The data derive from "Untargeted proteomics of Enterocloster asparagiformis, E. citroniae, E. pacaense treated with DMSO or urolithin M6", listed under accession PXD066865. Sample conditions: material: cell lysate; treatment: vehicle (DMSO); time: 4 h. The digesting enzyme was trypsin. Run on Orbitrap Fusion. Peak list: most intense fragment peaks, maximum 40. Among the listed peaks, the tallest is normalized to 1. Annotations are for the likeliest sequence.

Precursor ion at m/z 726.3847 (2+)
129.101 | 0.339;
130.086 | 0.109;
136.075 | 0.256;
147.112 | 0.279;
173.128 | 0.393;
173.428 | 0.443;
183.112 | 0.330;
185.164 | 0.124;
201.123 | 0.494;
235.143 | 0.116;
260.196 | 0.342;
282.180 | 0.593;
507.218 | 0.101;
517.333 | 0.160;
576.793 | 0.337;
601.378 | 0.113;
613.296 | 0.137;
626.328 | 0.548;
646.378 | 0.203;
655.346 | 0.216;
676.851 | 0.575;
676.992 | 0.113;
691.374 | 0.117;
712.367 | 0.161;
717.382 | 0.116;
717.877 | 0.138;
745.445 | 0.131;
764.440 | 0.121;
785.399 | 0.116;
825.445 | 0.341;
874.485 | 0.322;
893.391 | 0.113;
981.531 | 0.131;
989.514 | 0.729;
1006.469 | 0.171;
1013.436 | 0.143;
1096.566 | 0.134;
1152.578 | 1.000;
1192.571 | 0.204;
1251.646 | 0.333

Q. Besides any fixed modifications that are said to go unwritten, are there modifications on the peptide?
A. The answer is no.

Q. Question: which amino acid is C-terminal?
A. K = lysine.

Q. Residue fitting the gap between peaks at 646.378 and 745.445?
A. Observed difference: 99.067. Matching residue: valine (V). Residue mass: 99.068.

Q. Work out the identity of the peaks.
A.
- y1-H2O, 129.101
- y1-NH3, 130.086
- Y immonium, 136.075
- y1, 147.112
- a2, 173.128
- b2-H2O, 183.112
- b2, 201.123
- y2, 260.196
- b3-H2O, 282.180
- y4, 517.333
- y9^2, 576.793
- y10^2, 626.328
- y5, 646.378
- y11^2, 676.851
- precursor-H2O^2, 717.382
- precursor-NH3^2, 717.877
- y6, 745.445
- y7, 874.485
- y8, 989.514
- y9, 1152.578
- b10, 1192.571
- y10, 1251.646

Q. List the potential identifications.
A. VTVYDEVEKEIK
Confidence in the match: 99%
Another precursor seems to contribute: IGDADGVLVSYTSR (2+, m/z 726.87): y5 613.296, y6 712.367, y7 825.445, y9 981.531, y10 1096.566